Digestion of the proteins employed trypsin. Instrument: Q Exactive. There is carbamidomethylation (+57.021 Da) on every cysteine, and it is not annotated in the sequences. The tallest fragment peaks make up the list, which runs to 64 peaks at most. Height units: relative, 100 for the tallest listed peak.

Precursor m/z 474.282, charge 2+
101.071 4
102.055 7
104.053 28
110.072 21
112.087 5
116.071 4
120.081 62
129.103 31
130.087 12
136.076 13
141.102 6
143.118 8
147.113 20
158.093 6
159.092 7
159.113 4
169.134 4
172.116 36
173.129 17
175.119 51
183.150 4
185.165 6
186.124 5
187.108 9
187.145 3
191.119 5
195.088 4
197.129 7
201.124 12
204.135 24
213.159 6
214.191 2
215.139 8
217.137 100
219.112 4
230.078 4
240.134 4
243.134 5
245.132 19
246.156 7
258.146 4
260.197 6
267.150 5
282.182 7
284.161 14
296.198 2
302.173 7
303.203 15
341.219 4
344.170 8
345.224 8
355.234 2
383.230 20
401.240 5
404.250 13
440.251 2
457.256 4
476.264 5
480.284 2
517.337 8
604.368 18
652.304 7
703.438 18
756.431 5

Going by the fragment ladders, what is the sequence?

For precursor m/z 474.282 and charge 2+: neutral mass 946.549 Da.

y fragments, read from the C-terminus, starting with one water and one proton (19.018):
y1 147.113: +128.095 = K
y2 204.135: +57.022 = G
y3 303.203: +99.068 = V
y4 404.250: +101.047 = T
y5 517.337: +113.087 = L/I
y6 604.368: +87.031 = S
y7 703.438: +99.070 = V
What remains between the final y ion and the whole peptide (MH+)? 244.12 = a gap that fits F + P, or L/I + M (order open)

That gives [244.12 Da]VSLTVGK; these steps do not settle the rest. Mass does not tell L from I, so L stands for either.

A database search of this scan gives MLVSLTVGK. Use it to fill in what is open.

The gap of 244.12 is ML, calculated 244.125.
Its calculated mass is 946.552 Da, and the precursor gives 946.549.

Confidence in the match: confident, 99%
Ions assigned: 104.053 (imm(M)), 129.103 (y1-H2O), 130.087 (y1-NH3), 147.113 (y1), 186.124 (y2-H2O), 187.108 (y2-NH3), 204.135 (y2), 217.137 (a2), 240.134 (int TVG-H2O), 245.132 (b2), 258.146 (int TVG), 284.161 (int SLT-H2O), 302.173 (int SLT), 303.203 (y3), 401.240 (int VSLT), 404.250 (y4), 517.337 (y5), 604.368 (y6), 703.438 (y7)